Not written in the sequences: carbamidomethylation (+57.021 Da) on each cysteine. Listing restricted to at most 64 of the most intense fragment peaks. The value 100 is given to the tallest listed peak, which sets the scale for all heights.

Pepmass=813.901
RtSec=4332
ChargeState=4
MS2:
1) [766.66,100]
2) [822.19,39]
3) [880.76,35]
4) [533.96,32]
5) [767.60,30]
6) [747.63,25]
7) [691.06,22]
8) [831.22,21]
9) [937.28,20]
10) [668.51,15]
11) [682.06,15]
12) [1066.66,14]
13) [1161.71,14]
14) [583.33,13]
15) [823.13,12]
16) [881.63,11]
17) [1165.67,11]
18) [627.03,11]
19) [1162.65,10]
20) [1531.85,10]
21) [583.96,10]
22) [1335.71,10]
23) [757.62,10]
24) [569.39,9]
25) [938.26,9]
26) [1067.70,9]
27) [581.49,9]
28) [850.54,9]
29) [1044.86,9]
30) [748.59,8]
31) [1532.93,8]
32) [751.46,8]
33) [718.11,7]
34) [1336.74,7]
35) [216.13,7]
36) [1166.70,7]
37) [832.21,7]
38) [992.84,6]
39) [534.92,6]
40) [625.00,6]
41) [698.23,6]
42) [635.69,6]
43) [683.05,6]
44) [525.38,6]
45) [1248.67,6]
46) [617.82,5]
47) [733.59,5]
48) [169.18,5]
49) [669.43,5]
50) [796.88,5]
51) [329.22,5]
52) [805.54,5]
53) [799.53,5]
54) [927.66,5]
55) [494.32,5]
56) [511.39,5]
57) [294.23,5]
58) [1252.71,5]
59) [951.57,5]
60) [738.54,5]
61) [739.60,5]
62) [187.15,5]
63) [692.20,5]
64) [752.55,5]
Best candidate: KHLDQEVTDVSQLVEPVSSPHQTEGW(+31.99)FK - 0.85
Modified residues: dioxidation on W26
Elemental formula: C143H218N38O49
Theoretical neutral mass: 3251.5735 Da
Share of listed intensity explained: 69%
Cleavages seen: 18 of 27
Protein match: Ubiquinol cytochrome c oxidoreductase, putative (TGME49_320220, A0A125YZC1)
Organism: Toxoplasma gondii
Measured neutral mass: 3251.575 Da
Explained peaks:
294.23 y2
533.96 b9(2+)
569.39 y4
581.49 y9(2+) or y15-H2O(3+)
583.33 b10(2+)
627.03 b11(2+)
668.51 y11(2+)
682.06 b12-H2O(2+)
718.11 y12(2+)
747.63 b13(2+)
751.46 b6
752.55 b6+i
766.66 y13(2+)
799.53 y6
822.19 y14-H2O(2+)
831.22 y14(2+)
850.54 b7
880.76 y15(2+)
927.66 y7
937.28 y16(2+)
951.57 b8
1044.86 y18(2+)
1066.66 b9
1067.70 b9+i
1161.71 y9
1162.65 y9+i
1165.67 b10
1166.70 b10+i
1248.67 y10
1252.71 b11
1335.71 y11
1336.74 y11+i
1531.85 y13
1532.93 y13+i

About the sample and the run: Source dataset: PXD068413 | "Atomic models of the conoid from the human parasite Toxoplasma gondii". The sample material stems from Toxoplasma gondii. The protease here was trypsin. The peptides were measured on Orbitrap Eclipse. MS2 resolution: low (0.5 m/z tolerance).